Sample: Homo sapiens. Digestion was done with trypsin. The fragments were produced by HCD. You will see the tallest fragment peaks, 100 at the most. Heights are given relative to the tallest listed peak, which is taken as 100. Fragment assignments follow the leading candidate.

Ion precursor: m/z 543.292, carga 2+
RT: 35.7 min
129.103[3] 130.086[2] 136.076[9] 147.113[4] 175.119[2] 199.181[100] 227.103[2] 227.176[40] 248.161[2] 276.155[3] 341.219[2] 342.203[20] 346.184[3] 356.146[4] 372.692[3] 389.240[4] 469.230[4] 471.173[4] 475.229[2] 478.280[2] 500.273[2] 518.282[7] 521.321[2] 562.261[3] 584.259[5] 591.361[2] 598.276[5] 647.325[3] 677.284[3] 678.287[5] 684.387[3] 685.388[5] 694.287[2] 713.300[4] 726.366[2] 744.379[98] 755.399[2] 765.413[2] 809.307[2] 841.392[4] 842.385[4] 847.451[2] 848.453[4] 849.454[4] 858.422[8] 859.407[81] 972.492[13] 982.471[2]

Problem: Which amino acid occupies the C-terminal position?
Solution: Residue: lysine (K).

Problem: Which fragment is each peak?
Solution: 199.18: a2, 744.38: y6, 859.41: y7, 227.18: b2, 342.20: b3, 972.49: y8, 518.28: y4, 598.28: internal PEEIE, 471.17: internal N[Deamidated]PEE, 389.24: y3, 147.11: y1, 356.15: internal PEE, 469.23: internal PEEI, 842.39: y7-NH3, 841.39: y7-H2O, 129.10: y1-H2O, 276.16: y2, 647.33: y5, 372.69: y6^2, 130.09: y1-NH3, 726.37: y6-H2O, 500.27: y4-H2O, 227.10: internal PE

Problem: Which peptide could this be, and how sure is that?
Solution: ILN[Deamidated]PEEIEK
Estimated confidence: confident, 99%
Other candidates: n/a

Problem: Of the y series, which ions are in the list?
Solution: y1, y2, y3, y4, y5, y6, y7 and y8.

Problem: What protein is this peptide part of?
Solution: Proteasome subunit alpha type-7 (PSMA7, O14818), residues 219 to 227.

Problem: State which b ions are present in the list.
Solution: b2 and b3.